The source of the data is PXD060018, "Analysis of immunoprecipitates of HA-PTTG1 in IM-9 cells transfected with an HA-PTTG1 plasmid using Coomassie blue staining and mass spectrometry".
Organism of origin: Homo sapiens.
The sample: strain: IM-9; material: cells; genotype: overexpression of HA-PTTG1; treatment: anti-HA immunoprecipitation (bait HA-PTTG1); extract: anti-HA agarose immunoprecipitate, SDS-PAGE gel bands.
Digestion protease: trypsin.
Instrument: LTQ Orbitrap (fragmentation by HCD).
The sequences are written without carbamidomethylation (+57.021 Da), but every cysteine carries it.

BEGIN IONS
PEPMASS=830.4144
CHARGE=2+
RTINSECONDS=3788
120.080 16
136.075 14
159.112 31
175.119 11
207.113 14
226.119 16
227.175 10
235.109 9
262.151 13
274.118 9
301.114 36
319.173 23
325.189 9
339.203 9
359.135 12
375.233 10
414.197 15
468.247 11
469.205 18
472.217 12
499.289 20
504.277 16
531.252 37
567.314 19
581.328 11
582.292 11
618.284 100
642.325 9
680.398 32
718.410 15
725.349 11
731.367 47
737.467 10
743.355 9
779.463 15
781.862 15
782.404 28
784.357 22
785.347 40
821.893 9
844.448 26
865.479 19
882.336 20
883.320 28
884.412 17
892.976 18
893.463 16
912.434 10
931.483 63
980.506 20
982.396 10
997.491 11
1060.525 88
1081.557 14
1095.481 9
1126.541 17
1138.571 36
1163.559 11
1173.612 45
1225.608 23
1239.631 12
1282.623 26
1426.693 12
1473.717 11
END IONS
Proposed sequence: SVN(deam)GQIESLISPDGSR [95%]
Modifications: deamidation on N3
Chemical formula: C68H114N20O28
Mass error: +1.9 ppm
Bonds covered: 11 of 15
Precursor neutral mass: 1658.814 Da
Residues whose order the peaks leave open: S1-V2, N3-Q5, P12-D13
Peak identities: 175.119: y1; 262.151: y2; 319.173: y3; 531.252: y5; 618.284: y6; 731.367: y7; 844.448: y8; 931.483: y9; 1060.525: y10; 1173.612: y11; 1473.717: y14; 469.205: b5-H2O; 582.292: b6-H2O; 912.434: b9-NH3; 159.112: a2; 821.893: precursor-NH3++; 227.175: LI internal; 301.114: N(deam)GQ internal; 414.197: N(deam)GQI internal